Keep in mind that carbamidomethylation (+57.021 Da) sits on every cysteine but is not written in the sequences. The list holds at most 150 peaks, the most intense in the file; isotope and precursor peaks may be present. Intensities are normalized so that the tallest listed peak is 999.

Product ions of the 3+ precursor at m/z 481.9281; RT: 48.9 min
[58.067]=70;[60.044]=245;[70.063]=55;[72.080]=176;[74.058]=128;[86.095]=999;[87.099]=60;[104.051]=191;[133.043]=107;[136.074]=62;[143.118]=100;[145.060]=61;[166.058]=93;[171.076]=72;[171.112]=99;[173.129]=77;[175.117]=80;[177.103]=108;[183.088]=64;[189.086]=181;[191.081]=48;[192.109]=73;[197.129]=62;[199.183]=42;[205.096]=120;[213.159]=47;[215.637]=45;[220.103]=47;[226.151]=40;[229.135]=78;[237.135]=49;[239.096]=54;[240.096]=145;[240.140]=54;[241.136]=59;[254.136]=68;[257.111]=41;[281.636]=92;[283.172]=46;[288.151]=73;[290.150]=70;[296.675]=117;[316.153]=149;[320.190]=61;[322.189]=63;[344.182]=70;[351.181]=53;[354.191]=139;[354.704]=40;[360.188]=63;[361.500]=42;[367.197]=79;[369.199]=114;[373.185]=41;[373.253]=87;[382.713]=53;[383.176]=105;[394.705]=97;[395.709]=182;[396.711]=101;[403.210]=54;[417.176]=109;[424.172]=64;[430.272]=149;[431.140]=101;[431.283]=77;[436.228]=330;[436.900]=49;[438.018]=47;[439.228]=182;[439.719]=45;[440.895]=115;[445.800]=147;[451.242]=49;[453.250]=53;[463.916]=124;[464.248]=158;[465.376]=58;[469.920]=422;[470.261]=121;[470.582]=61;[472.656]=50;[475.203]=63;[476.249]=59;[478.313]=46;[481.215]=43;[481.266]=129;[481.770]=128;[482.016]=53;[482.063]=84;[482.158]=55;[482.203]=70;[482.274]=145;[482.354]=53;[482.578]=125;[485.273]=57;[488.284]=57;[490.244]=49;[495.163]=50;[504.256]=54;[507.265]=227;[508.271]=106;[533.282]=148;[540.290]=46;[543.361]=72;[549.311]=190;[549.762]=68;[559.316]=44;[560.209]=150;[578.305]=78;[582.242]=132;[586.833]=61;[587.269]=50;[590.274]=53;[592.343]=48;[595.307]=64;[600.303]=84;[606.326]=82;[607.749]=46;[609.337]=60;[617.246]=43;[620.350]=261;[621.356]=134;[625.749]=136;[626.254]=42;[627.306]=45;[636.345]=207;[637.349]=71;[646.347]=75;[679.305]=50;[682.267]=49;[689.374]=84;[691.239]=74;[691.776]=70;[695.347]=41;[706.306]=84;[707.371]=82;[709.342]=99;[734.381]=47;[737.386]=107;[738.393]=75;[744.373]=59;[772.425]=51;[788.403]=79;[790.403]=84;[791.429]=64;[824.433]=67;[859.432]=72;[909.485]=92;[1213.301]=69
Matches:
* VHNVGISTSLNFR (confidence 0.99)
Modifications: none | Molecular formula: C63H102N20O19 | Precursor mass error: -0.4 ppm | Intensity explained: 33% | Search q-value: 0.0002
Peak assignments: {"60.04": "imm. S", "72.08": "imm. V", "86.10": "imm. L/I", "87.10": "imm. L/I 13C", "175.12": "y1+", "237.14": "b2+", "254.14": "b5++", "322.19": "y2+", "351.18": "b3+", "354.19": "b7++", "360.19": "y6-H2O++", "369.20": "y6++", "395.71": "b8-H2O++", "436.23": "y3+", "439.23": "b9-H2O++", "439.72": "b9-NH3++", "476.25": "p-NH3+++", "490.24": "b5-NH3+", "507.27": "b5+", "508.27": "b5+ 13C", "549.31": "y4+", "595.31": "y11-H2O++", "620.35": "b6+", "621.36": "b6+ 13C", "636.35": "y5+", "637.35": "y5+ 13C", "689.37": "b7-H2O+", "707.37": "b7+", "737.39": "y6+", "738.39": "y6+ 13C", "790.40": "b8-H2O+", "824.43": "y7+"}

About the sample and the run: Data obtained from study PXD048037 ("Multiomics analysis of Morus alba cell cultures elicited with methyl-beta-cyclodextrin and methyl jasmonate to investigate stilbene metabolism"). Biological source: Morus alba. The sample: material: suspension culture cells; extract: total protein, phenol extraction, tryptic digest. Proteolysis: trypsin. The instrument in this experiment was 6550 iFunnel Q-TOF LC/MS; ions were fragmented by CID.